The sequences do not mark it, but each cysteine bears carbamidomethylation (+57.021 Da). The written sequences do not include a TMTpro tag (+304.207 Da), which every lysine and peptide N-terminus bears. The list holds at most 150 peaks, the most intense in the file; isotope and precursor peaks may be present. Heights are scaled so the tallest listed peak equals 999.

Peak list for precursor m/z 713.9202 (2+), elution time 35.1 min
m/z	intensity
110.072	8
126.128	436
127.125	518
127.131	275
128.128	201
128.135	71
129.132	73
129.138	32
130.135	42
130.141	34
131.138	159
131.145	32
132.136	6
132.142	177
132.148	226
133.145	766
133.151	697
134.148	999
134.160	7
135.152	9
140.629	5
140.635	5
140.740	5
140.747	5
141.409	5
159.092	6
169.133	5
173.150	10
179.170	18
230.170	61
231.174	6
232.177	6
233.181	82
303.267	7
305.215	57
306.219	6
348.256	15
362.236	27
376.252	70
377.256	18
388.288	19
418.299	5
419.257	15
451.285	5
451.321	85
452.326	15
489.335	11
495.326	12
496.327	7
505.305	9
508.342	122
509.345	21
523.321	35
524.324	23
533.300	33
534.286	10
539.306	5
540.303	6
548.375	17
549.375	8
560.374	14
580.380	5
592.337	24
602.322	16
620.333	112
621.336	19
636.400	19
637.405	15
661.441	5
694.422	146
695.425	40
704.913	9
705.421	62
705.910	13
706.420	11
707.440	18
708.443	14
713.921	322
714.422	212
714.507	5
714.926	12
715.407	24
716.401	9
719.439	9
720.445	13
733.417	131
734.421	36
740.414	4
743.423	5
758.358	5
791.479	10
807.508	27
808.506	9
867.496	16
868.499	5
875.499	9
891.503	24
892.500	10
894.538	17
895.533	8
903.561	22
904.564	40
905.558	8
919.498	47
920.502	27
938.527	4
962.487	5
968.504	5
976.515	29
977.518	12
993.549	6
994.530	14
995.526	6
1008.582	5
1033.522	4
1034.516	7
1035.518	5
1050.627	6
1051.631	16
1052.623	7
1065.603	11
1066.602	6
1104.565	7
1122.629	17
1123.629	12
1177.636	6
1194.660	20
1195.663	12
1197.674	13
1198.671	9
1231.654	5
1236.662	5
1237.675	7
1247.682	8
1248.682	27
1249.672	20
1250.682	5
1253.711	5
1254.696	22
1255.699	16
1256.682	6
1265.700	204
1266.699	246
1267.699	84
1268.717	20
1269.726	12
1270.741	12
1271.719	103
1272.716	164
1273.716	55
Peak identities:
| m/z | ion |
|---|---|
| 451.321 | y1 |
| 508.342 | y2 |
| 694.422 | y3 |
| 807.508 | y4 |
| 894.538 | y5 |
| 1008.582 | y6 |
| 1065.603 | y7 |
| 362.236 | b1 |
| 419.257 | b2 |
| 533.300 | b3 |
| 620.333 | b4 |
| 733.417 | b5 |
| 919.498 | b6 |
| 976.515 | b7 |
| 602.322 | b4-H2O |
| 505.305 | a3 |
| 592.337 | a4 |
| 705.421 | a5 |
| 891.503 | a6 |
| 704.913 | precursor-H2O 2+ |
| 713.921 | precursor 2+ |
| 159.092 | imm(W) |
| 305.215 | whole tag |
| 126.128 | reporter |
| 127.125 | reporter |
| 127.131 | reporter |
| 128.128 | reporter |
| 128.135 | reporter |
| 129.132 | reporter |
| 129.138 | reporter |
| 130.135 | reporter |
| 130.141 | reporter |
| 131.138 | reporter |
| 131.145 | reporter |
| 132.136 | reporter |
| 132.142 | reporter |
| 132.148 | reporter |
| 133.145 | reporter |
| 133.151 | reporter |
| 134.148 | reporter |
| 134.160 | reporter |
| 135.152 | reporter |
| 306.219 | whole tag M+1 |
| 452.326 | y1 M+1 |
| 509.345 | y2 M+1 |
| 621.336 | b4 M+1 |
| 695.425 | y3 M+1 |
| 706.420 | a5 M+1 |
| 714.422 | precursor 2+ M+1 |
| 714.926 | precursor 2+ M+2 |
| 734.421 | b5 M+1 |
| 808.506 | y4 M+1 |
| 892.500 | a6 M+1 |
| 920.502 | b6 M+1 |
| 977.518 | b7 M+1 |
| 1066.602 | y7 M+1 |
Candidate: GGNSIWGK (very high)
PTMs: only the fixed ones | Formula: C52[13C]14H105N13[15N]4O17 | Monoisotopic mass: 1425.8225 Da | Mass error: +2.3 ppm | Share of listed intensity explained: 77% | Cleavages seen: 7 of 7 | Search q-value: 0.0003 | Protein: Peptidyl-prolyl cis-trans isomerase-like 3 (PPIL3, Q9H2H8) | Order taken from the database: none

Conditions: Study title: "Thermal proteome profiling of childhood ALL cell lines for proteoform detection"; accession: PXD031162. The sample derives from Homo sapiens. The sample: material: cells; health: childhood B cell precursor acute lymphoblastic leukemia; extract: soluble protein after heat treatment; fraction: 57. The digestion used trypsin. Instrument: Q Exactive HF, HCD.